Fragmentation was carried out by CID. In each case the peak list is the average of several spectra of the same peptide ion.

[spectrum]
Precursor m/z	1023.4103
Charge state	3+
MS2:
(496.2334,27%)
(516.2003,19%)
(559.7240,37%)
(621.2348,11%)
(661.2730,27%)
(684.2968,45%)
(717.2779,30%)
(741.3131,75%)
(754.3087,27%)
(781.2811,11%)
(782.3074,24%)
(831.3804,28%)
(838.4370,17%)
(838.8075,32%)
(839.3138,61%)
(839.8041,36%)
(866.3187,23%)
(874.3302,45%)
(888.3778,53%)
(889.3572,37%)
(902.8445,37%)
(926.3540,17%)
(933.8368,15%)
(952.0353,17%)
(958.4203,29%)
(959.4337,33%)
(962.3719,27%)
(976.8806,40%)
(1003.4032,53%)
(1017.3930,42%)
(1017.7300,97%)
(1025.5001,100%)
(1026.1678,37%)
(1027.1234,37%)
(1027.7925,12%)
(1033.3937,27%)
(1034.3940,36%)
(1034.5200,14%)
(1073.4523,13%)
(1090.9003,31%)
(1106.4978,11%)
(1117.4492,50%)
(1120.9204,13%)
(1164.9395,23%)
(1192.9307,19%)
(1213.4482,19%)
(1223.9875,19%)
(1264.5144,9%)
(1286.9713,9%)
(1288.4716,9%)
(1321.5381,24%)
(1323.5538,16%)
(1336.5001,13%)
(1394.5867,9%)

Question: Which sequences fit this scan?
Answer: VDWDKWQDEDDEDAGFNDFGGMDFSK
Conf.: 99%

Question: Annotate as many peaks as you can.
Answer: y4 at 496.2334 | b4 at 516.2003 | y12 2+ at 661.2730 | y6 at 684.2968 | y7 at 741.3131 | y14 2+ at 754.3087 | b12 2+ at 781.2811 | b13 2+ at 838.8075 | b13 2+ iso1 at 839.3138 | b13 2+ iso2 at 839.8041 | b14 2+ at 874.3302 | y8 at 888.3778 | b15 2+ at 902.8445 | y17 2+ at 933.8368 | y24 3+ at 952.0353 | b7 at 958.4203 | b7 iso1 at 959.4337 | y9 at 1003.4032 | parent-H2O 3+ at 1017.3930 | parent-NH3 3+ at 1017.7300 | b17 2+ at 1033.3937 | b8 at 1073.4523 | b18 2+ at 1090.9003 | y10 at 1117.4492 | b20 2+ at 1192.9307 | y11 at 1264.5144 | b22 2+ at 1286.9713 | y12 at 1321.5381